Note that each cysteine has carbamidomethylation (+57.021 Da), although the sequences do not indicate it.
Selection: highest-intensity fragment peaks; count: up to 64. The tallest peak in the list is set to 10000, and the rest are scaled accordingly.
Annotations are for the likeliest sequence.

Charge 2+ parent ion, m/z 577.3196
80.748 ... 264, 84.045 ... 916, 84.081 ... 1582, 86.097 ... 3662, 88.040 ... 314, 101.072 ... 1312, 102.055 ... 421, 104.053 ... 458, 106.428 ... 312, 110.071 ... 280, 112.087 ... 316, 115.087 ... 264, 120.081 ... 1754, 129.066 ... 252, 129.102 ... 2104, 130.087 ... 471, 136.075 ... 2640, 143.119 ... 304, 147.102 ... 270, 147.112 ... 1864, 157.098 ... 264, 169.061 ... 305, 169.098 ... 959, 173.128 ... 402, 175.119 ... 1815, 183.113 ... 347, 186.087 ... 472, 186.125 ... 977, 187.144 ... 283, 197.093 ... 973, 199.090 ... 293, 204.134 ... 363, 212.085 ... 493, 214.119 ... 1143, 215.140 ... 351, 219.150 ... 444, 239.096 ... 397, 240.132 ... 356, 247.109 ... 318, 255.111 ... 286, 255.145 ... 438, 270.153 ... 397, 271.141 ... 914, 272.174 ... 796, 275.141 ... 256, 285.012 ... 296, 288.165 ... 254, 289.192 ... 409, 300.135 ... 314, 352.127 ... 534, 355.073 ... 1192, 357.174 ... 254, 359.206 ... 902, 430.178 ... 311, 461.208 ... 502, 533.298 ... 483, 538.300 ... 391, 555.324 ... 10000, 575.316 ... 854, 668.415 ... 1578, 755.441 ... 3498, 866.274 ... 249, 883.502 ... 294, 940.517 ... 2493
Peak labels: 84.045 -> immonium Q-NH3; 86.097 -> immonium L/I; 101.072 -> immonium Q; 112.087 -> immonium R-NH3; 175.119 -> y1; 186.087 -> int. GQ; 186.125 -> a2; 197.093 -> b2-NH3; 214.119 -> b2; 255.145 -> y2-NH3; 271.141 -> b3; 272.174 -> y2; 359.206 -> y3; 538.300 -> y5-NH3; 555.324 -> y5; 668.415 -> y6; 755.441 -> y7; 883.502 -> y8; 940.517 -> y9
Assignment: VNGQSLPVSPR
Estimated probability: 99%
Precursor error: -0.4 ppm
Share of listed intensity explained: 56%
Backbone bonds with an ion: 8 of 10
Observed mass: 1152.625 Da
Cleavage: one end was not made by the enzyme

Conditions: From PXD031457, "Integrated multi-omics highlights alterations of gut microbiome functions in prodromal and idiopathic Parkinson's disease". Conditions of this sample: organism: human gut metagenome; material: feces; clinical group: idiopathic REM sleep behaviour disorder. The proteins underwent trypsin digestion. The instrument used was Q Exactive HF.